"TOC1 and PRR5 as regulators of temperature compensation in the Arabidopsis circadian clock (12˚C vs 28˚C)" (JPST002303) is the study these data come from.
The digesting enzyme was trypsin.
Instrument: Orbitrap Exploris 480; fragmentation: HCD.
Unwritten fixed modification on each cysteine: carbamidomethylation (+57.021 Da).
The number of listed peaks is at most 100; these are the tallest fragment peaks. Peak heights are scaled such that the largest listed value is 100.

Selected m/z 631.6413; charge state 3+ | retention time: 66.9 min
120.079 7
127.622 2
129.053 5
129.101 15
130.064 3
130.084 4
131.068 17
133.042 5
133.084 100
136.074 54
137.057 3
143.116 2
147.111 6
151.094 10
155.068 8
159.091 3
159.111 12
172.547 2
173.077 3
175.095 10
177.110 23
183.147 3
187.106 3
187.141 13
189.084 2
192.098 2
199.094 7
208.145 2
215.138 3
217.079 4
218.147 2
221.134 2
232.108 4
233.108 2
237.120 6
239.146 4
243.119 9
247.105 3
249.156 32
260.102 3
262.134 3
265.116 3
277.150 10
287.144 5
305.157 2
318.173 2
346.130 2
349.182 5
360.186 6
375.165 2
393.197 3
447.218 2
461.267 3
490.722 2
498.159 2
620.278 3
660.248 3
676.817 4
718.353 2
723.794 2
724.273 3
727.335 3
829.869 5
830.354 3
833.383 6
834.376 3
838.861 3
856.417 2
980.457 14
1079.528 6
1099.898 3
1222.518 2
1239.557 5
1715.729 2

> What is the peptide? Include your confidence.
YLYTLCVFDQEKADK
Chance of being right: 99%

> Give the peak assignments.
- y1, 147.111
- y2, 262.134
- y4, 461.267
- y7, 833.383
- y8, 980.457
- y8++, 490.722
- y9, 1079.528
- y10, 1239.557
- y10++, 620.278
- y11++, 676.817
- y12++, 727.335
- b2, 277.150
- y1-H2O, 129.101
- y1-NH3, 130.084
- y5-NH3++, 287.144
- y10-NH3, 1222.518
- y12-H2O++, 718.353
- y14-H2O++, 856.417
- a2, 249.156
- internal TLC, 375.165
- imm. F, 120.079
- imm. C(cam), 133.042
- imm. Y, 136.074

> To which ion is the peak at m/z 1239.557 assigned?
m/z 1239.557 corresponds to y10, i.e. the last 10 residues (CVFDQEKADK), charge 1+.

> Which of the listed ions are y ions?
y1, y2, y4, y7, y8, y9, y10, y11 and y12.